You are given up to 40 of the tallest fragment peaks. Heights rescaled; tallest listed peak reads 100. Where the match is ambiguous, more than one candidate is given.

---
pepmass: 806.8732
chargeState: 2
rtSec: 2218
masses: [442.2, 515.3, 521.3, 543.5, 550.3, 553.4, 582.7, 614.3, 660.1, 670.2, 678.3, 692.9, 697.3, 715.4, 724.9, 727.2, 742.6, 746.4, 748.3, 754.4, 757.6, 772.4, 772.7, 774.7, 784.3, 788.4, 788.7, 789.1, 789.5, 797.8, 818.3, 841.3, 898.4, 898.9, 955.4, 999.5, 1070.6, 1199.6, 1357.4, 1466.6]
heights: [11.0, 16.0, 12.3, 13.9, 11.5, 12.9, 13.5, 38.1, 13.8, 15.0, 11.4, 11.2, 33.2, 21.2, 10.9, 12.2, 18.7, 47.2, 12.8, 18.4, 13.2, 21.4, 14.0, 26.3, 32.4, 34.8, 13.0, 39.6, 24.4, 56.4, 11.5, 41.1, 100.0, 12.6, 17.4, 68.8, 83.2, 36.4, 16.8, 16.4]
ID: VGVSAEATGGGSSNEYK (0.99)
Mods: none; Theoretical neutral mass: 1611.7376 Da; Precursor error: -3.6 ppm; Neutral mass: 1611.732 Da; Residues whose order the peaks leave open: G2-V3, S4-A5, N14-Y16
Fragment annotation: a_6+ 515.3; b_6+ 543.5; y_4+ 553.4; b_7+ 614.3; b_8-H2O+ 697.3; b_8+ 715.4; y_6+ 727.2; b_9-H2O+ 754.4; y_16++ 757.6; b_9+ 772.4; y_7+ 784.3; parent-H2O++ 797.8; y_8+ 841.3; y_9+ 898.4; b_12-H2O+ 955.4; y_10+ 999.5; y_11+ 1070.6; y_12+ 1199.6; y_14+ 1357.4; b_16+ 1466.6

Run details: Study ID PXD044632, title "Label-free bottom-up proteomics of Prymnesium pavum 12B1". Sample organism: Prymnesium parvum. Proteolysis: trypsin. How were the spectra acquired? On Orbitrap Fusion, using CID. Fragment m/z values are accurate only to about 0.5.